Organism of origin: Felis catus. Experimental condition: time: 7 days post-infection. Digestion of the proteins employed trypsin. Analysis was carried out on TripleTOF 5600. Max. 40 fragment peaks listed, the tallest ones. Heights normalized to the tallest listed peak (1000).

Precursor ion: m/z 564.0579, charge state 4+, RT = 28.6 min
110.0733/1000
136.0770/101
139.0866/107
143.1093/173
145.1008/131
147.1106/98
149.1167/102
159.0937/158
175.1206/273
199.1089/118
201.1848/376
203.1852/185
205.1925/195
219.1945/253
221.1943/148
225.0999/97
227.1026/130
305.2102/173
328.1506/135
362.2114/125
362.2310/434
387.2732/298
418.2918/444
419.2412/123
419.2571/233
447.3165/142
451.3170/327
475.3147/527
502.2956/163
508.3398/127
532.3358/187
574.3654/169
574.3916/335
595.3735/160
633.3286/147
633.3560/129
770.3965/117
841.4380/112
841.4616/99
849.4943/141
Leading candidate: [iTRAQ8plex]-GIVFQHPETVAHMDLVR
Match confidence: 99%
Alternative assignments: none close
PTMs: an iTRAQ 8-plex tag on the N-terminus
Chemical formula: C94[13C]7H161N28[15N]O27S
Theoretical neutral mass: 2252.2043 Da
Error: -0.8 ppm
Explained intensity: 48%
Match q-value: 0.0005
Source protein: Laminin subunit alpha 2 (LAMA2, A0ABI7XR20)
Species: Felis catus
Measured neutral mass: 2252.202 Da
Peak identities: 175.1206 y1, 387.2732 y3, 502.2956 y4, 633.3286 y5, 770.3965 y6, 841.4380 y7, 362.2310 b1, 475.3147 b2, 574.3916 b3, 447.3165 a2, 199.1089 internal PE-CO, 227.1026 internal PE, 328.1506 internal PET, 110.0733 imm. H, 305.2102 whole tag